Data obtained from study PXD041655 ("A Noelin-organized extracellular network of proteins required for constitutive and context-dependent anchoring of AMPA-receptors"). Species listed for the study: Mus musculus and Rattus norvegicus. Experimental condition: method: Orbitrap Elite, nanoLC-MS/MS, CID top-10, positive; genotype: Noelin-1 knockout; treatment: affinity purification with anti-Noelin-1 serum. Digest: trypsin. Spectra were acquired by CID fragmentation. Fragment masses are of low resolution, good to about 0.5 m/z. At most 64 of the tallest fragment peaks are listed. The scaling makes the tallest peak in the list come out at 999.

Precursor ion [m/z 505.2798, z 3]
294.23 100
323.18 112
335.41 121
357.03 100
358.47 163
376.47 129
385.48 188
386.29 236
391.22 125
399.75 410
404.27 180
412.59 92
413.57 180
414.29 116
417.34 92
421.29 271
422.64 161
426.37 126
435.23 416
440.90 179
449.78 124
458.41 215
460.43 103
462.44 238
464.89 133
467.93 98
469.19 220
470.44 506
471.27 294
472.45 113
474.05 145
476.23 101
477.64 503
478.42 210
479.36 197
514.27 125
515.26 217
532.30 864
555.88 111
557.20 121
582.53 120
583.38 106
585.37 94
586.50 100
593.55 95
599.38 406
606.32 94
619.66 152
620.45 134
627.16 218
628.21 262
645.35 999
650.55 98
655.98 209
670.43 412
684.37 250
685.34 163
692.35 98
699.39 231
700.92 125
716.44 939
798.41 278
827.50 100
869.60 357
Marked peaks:
  386.29 y3-H2O
  399.75 b7++
  404.27 y3
  435.23 b8++
  458.41 y8++
  470.44 b4
  515.26 y4-NH3
  532.30 y4
  555.88 b10++
  599.38 b5
  645.35 y5
  670.43 b6
  684.37 b12++
  700.92 y12++
  716.44 y6
  798.41 b7
  869.60 b8
Assignment: IKDIEAQALQEQK
Probability: 99%
PTMs: none; Chemical formula: C65H112N18O23; Calculated monoisotopic mass: 1512.8148 Da; Bonds covered: 9 of 12; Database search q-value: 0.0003